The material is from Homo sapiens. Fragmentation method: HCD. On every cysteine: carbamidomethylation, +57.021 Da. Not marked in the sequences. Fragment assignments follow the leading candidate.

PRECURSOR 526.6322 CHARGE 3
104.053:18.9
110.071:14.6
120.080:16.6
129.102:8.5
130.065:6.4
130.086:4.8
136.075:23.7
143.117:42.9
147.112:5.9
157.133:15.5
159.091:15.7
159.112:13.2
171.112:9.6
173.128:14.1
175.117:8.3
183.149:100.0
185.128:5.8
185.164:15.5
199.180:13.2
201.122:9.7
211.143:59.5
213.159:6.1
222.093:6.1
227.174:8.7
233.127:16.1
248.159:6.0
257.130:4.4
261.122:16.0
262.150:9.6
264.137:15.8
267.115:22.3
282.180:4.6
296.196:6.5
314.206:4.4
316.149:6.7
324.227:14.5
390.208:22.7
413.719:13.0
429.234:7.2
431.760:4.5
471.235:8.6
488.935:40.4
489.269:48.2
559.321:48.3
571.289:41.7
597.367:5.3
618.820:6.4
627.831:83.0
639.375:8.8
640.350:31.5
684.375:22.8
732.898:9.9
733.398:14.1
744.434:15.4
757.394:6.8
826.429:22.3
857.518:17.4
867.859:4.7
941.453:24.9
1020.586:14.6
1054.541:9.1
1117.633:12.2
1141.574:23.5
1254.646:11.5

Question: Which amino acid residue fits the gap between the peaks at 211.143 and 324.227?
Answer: Measured gap 113.084 versus residue mass 113.084: a match to leucine or isoleucine (L/I).

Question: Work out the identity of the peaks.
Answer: 110.071 [immonium H], 159.091 [immonium W], 173.128 [int(LS-CO)], 175.117 [y1], 183.149 [a2], 199.180 [int(IL-CO)], 201.122 [int(LS)], 211.143 [b2], 227.174 [int(IL)], 262.150 [y2], 264.137 [y4++], 296.196 [int(ILS-H2O)], 314.206 [int(ILS)], 316.149 [int(SLD)], 324.227 [b3], 390.208 [y3], 413.719 [y6++], 429.234 [int(LSLD)], 471.235 [y7++], 488.935 [y12+++], 489.269 [y12+++ M+1], 571.289 [y9++], 618.820 [y10-H2O++], 627.831 [y10++], 640.350 [y5], 684.375 [y11++], 732.898 [y12++], 733.398 [y12++ M+1], 826.429 [y6], 941.453 [y7], 1054.541 [y8], 1141.574 [y9], 1254.646 [y10]

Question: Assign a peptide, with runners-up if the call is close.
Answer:
#1 IPILSLDWLHQSR [firm, 99%]